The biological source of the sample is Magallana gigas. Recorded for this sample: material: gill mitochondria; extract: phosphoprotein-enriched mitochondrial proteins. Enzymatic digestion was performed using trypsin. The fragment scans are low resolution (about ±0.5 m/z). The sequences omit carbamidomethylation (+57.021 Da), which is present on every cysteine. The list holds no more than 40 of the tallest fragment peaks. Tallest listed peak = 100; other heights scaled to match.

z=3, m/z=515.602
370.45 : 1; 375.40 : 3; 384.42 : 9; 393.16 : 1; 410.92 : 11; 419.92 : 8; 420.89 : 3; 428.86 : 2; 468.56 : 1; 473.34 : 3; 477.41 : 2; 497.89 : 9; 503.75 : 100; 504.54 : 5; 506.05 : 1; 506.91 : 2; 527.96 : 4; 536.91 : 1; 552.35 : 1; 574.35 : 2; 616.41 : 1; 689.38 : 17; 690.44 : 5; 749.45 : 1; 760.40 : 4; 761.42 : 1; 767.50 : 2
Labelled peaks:
ion	m/z
y4	473.34
y5 +T	574.35
y6 +D	689.38
y7 +A	760.40
b7-H2O^2	384.42
b8-H2O^2	419.92
b9-H2O^2	477.41
b10-H2O^2	527.96
y6 isotope	690.44
y7 isotope	761.42
Rank 1: EALKQNTADTPQTK
Est. probability: 0.90
Also possible: -
Modifications: none | Calculated monoisotopic mass: 1543.7842 Da | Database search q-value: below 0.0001 | Protein: Mitochondria-eating protein (CGI_10021277, K1S0J9) | Position in protein: 106-119 | Organism: Magallana gigas | Neutral mass: 1543.784 Da | Residues whose order the peaks leave open: E1-T7, P11-K14